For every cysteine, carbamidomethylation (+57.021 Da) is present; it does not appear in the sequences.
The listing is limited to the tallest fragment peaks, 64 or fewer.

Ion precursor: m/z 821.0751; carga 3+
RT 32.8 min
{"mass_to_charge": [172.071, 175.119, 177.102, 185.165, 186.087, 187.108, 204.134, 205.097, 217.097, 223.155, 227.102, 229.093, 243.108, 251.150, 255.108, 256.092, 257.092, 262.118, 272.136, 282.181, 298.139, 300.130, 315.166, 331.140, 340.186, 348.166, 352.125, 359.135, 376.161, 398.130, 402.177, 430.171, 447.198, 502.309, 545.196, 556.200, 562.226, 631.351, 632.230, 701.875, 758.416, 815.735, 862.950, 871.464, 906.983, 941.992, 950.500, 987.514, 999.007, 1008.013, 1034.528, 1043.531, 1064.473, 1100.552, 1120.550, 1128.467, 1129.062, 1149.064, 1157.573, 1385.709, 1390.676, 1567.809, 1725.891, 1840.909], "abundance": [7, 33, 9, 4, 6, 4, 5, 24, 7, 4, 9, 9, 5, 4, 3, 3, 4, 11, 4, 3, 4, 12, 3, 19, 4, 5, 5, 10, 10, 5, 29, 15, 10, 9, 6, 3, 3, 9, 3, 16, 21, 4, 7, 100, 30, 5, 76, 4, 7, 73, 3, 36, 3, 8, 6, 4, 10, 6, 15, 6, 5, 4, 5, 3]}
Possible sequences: {"FGGNADSAPELPRELFEEQAKR": "firm"}
Formula: C107H165N31O36; Theoretical neutral mass: 2460.2034 Da; Precursor mass error: +0.0 ppm; Share of listed intensity explained: 82%; Bonds covered: 13 of 21; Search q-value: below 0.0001; From protein: Trigger factor (tig, B6EHK2); Taxon: Aliivibrio salmonicida; Stretches of unproven order: P9-E10, P12-E17, Q19-K21
Fragment ions: 175.119 y1; 502.309 y4; 631.351 y5; 701.875 y11(2+); 758.416 y12(2+); 871.464 y14(2+); 906.983 y15(2+); 950.500 y16(2+); 1008.013 y17(2+); 1043.531 y18(2+); 1100.552 y19(2+); 1129.062 y20(2+); 1157.573 y21(2+); 205.097 b2; 262.118 b3; 376.161 b4; 447.198 b5; 562.226 b6; 1385.709 y11-NH3; 862.950 y14-NH3(2+); 941.992 y16-NH3(2+); 999.007 y17-H2O(2+); 1034.528 y18-H2O(2+); 1120.550 y20-NH3(2+); 1149.064 y21-NH3(2+); 359.135 b4-NH3; 430.171 b5-NH3; 545.196 b6-NH3; 632.230 b7-NH3; 177.102 a2; 348.166 a4; 172.071 int GN; 186.087 int NA; 227.102 int PE; 229.093 int GGN; 243.108 int GNA; 298.139 int APE; 300.130 int GGNA; 340.186 int PEL

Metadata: The analysed material came from Aliivibrio salmonicida LFI1238. Sample details: strain: LFI1238; medium: minimal medium with 1% beta-chitin as sole carbon source; time: mid-exponential phase. Digestion enzyme: trypsin. Acquisition details: instrument Q Exactive, fragmentation HCD.